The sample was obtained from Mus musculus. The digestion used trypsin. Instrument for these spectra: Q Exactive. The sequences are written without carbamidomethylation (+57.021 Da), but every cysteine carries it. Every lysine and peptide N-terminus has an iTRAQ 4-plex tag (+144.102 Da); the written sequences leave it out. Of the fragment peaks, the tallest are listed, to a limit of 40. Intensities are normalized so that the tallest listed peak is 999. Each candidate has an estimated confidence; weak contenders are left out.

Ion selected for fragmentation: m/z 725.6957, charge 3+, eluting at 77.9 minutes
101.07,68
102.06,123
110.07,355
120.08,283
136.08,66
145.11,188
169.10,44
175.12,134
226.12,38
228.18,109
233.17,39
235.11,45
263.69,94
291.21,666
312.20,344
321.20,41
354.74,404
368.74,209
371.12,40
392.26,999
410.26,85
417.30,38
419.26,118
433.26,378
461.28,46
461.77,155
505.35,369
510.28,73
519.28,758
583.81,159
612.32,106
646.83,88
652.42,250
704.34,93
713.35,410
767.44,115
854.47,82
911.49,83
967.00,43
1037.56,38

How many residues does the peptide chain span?
It has 15 residues.

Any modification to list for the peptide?
Yes, record phosphorylation on S3.

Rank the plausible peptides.
KHS(ph)LEGDEGSDFITK (99%)

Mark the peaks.
291.21: y1, 392.26: y2, 505.35: y3, 652.42: y4, 767.44: y5, 854.47: y6, 911.49: y7, 417.30: b1, 704.34: b3-NH3, 312.20: b3-H3PO4++, 368.74: b4-H3PO4++, 433.26: b5-H3PO4++, 461.77: b6-H3PO4++, 1037.56: b7-H3PO4, 519.28: b7-H3PO4++, 583.81: b8-H3PO4++, 612.32: b9-H3PO4++, 713.35: b11-H3PO4++, 102.06: immonium E, 110.07: immonium H, 120.08: immonium F, 145.11: cleaved tag

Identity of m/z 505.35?
Identity of m/z 505.35: y3 - the last 3 residues (ITK), charge 1+.

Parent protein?
Gamma-taxilin (Txlng, Q8BHN1), residues 77 to 91.

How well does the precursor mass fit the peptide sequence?
m/z calculated: 725.6947. Resulting error: +1.4 ppm.

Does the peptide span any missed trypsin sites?
Uncut after K1; total 1.